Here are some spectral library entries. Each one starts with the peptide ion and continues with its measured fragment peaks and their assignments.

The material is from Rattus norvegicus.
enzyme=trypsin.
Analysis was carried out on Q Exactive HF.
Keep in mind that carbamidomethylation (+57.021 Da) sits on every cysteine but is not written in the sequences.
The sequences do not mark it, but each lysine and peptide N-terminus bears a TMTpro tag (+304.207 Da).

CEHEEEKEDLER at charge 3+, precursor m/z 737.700
(110.071 89) H immonium
(158.964 15)
(175.119 118) y1
(181.072 17)
(230.170 46)
(233.180 32)
(267.109 15)
(305.214 34) cleaved tag
(323.225 97)
(366.179 22) b3 2+
(417.245 138) y3
(510.278 32)
(532.272 32) y4
(547.312 14) y6 2+
(566.292 13) a2
(581.314 28)
(594.287 39) b2
(661.315 20) y5
(668.347 90)
(699.380 13)
(708.380 22)
(731.348 20) b3
(731.699 20) prec-H2O 3+
(805.406 89)
(860.389 20) b4
(876.441 26)
(953.942 29)
(954.457 14)
(973.496 137)
(1118.476 14) b6
(1158.624 21)
(1257.695 44)
(1304.630 15)
(1314.712 20)
(1351.700 32) y8
(1480.744 15) y9
(1544.804 133)
(1617.803 56) y10
(1633.716 28)
(1637.730 16)
(1643.872 45)
(1726.906 25)
(1744.916 26)
(1794.845 109) b9
(1817.771 19)
(1871.787 19)
(1873.966 27)
(1879.816 41)
(1888.807 39)
(1889.810 89)
(1893.829 31)
(1896.841 34)
(1897.835 104)
(1918.815 15)
(1978.905 34)
(1981.920 34)
(2031.923 106)
(2035.940 161)
(2049.946 737)
(2053.958 597)
(2077.942 48)
(2081.952 45)
(2194.062 40)
(2210.080 999)
Estimated confidence: 0.99